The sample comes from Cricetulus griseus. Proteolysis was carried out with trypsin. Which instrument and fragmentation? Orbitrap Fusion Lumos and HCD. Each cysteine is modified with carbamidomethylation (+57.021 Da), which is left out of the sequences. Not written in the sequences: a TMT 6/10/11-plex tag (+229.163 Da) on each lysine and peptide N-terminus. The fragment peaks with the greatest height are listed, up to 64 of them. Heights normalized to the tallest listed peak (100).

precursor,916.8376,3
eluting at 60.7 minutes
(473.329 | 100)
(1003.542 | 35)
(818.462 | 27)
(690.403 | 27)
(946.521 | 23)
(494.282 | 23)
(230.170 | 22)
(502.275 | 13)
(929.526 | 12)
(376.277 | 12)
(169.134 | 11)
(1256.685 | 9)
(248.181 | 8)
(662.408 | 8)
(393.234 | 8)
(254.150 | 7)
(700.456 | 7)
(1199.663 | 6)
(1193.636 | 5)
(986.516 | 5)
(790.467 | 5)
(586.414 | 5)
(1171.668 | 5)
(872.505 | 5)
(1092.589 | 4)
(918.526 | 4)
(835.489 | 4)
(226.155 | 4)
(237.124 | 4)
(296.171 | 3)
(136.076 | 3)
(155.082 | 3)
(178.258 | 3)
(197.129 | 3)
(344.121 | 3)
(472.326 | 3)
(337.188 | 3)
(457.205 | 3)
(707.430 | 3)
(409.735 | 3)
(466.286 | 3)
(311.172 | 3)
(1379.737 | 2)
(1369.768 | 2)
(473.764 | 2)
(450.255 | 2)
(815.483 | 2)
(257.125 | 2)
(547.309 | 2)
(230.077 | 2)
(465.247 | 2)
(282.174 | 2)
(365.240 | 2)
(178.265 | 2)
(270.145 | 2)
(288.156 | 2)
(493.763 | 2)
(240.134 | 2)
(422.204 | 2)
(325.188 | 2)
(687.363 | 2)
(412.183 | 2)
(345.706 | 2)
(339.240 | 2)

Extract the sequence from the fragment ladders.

In neutral form, the 3+ precursor at m/z 916.8376 has a mass of 2747.491 Da.

Series: y; read from: C-terminus; start: water plus a proton (19.018):
y1 376.277: +357.259 = K(+229.16)
y2 473.329: +97.052 = P
y3 586.414: +113.085 = L/I
y4 700.456: +114.042 = N
y5 815.483: +115.027 = D
y6 872.505: +57.022 = G
y7 929.526: +57.021 = G
y8 1092.589: +163.063 = Y
y9 1193.636: +101.047 = T
y11 1379.737: +186.101 = perhaps S + V (order unknown)
Last y -> MH+ (whole peptide): 1368.76 = a stretch that the mass alone does not identify

b ions read from the N-terminal end; the starting point is a proton (1.007):
b1 393.234: +392.227 = Y with the terminal +229.16
b2 494.282: +101.048 = T
b4 690.403: +196.121 = perhaps P + V (order unknown)
b5 818.462: +128.059 = Q
b6 946.521: +128.059 = Q
b7 1003.542: +57.021 = G
b9 1199.663: +196.121 = perhaps P + V (order unknown)
b10 1256.685: +57.022 = G
b11 1369.768: +113.083 = L/I

Putting the steps together: YT<gap 196.121>QQG<gap 196.121>GL<gap 186.101>TYGGDNLPK. This is not a full sequence. Each L may be isoleucine.

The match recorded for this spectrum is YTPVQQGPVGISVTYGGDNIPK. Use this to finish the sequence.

196.121: PV, 196.121 by calculation
196.121: PV, 196.121 by calculation
186.101: SV, 186.100 by calculation
Whole peptide: calculated 2747.490 Da, measured 2747.491.

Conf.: very strong
Fragment ions: 473.329 y2+, 1003.542 b7+, 818.462 b5+, 690.403 b4+, 946.521 b6+, 494.282 b2+, 230.170 tag ion, 929.526 y7+, 376.277 y1+, 169.134 internal PV-CO, 1256.685 b10+, 662.408 a4+, 393.234 b1+, 254.150 internal GPV, 700.456 y4+, 1199.663 b9+, 1193.636 y9+, 986.516 b7-NH3+, 790.467 a5+, 586.414 y3+, 1171.668 a9+, 872.505 y6+, 1092.589 y8+, 918.526 a6+, 136.076 Y immonium, 155.082 internal GP, 197.129 internal PV, 344.121 internal GGDN, 466.286 a2+, 311.172 internal GPVG, 1379.737 y11+, 1369.768 b11+, 815.483 y5+, 257.125 internal QQ, 230.077 internal DN, 365.240 a1+, 270.145 internal SVT-H2O, 288.156 internal SVT, 325.188 internal PVQ